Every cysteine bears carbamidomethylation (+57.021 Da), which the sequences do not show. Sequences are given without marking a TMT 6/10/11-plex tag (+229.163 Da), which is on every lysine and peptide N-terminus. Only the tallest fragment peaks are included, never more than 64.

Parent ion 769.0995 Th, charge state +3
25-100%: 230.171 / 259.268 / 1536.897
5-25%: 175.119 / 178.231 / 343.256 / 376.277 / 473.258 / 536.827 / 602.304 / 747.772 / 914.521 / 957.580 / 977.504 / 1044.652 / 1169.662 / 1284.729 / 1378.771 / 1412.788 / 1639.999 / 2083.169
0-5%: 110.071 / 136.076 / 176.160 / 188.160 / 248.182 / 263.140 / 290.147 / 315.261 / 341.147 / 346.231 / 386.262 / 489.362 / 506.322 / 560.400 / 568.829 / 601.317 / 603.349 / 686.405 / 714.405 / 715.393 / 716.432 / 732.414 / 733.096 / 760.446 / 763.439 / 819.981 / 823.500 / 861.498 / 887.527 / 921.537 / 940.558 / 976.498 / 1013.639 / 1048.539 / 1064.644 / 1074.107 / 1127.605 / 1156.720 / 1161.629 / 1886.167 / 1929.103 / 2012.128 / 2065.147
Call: M[Oxidation]SSDLKPDQLLTIVDR [90%]
Chemical formula: C94[13C]8H175N23[15N]2O32S
Theoretical neutral mass: 2304.2765 Da
Share of listed intensity explained: 32%
Protein match: Putative quinone oxidoreductase YhfP (yhfP, O07615)
Observed mass: 2304.277 Da
Stretches of unproven order: S3-D4, L5-K6, P7-D8, Q9-L10, T12-V14
Peak identities: 175.119 (y1) | 230.171 (whole tag) | 290.147 (y2) | 568.829 (b6++) | 602.304 (b4-CH4SO) | 603.349 (y5) | 716.432 (y6) | 747.772 (parent-CH4SO+++) | 763.439 (parent-NH3+++) | 921.537 (y14++) | 940.558 (y8-NH3) | 957.580 (y8) | 1169.662 (y10) | 1284.729 (b8-CH4SO) | 1412.788 (b9-CH4SO) | 1639.999 (y12) | 1929.103 (y15)

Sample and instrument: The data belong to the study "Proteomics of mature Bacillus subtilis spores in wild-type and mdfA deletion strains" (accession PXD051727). The material is from Bacillus subtilis PY79. enzyme=trypsin. The instrument was Orbitrap Fusion.